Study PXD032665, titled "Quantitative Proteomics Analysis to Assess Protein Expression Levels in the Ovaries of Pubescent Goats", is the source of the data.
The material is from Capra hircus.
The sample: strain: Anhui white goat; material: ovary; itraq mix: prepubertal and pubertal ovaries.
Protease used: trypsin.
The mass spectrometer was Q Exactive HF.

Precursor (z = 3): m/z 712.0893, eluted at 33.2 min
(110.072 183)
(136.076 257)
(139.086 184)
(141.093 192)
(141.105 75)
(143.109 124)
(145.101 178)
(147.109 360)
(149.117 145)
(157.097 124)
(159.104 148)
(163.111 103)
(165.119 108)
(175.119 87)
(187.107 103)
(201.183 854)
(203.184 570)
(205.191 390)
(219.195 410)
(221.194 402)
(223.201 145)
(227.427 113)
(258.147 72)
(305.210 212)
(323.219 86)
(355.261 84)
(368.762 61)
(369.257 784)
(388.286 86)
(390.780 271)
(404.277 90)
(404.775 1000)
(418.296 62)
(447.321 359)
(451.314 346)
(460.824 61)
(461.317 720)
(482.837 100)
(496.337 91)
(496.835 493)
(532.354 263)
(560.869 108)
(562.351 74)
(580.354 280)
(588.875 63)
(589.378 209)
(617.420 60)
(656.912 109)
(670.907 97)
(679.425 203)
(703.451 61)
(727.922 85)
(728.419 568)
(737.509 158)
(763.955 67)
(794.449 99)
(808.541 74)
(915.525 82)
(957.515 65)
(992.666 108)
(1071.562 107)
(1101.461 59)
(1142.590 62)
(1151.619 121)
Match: (itraq8)-K(itraq8)ALAAGGYDVEK(itraq8)
Conf.: 0.99
Other possibilities: none
Chemical formula: C75[13C]21H160N23[15N]3O27 | Calculated mass: 2133.2562 Da | Bond coverage: 11 of 11 | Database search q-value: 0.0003 | From protein: H1.5 linker histone, cluster member (H1-5, A0A452DM79) | Species: Capra hircus | Stretches of unproven order: none
Peak identities: b_2^2 404.775, b_1^2 369.257, b_3^2 461.317, b_9^2 728.419, b_4^2 496.835, y_1 451.314, y_2 580.354, b_5^2 532.354, immonium Y 136.076, whole tag 305.210, b_7^2 589.378, y_3 679.425, b_1 737.509, b_6^2 560.869, b_4 992.666, y_7 1071.562, y_4 794.449, b_8^2 670.907, y_2-18 562.351, b_2 808.541, y_5 957.515, y_8 1142.590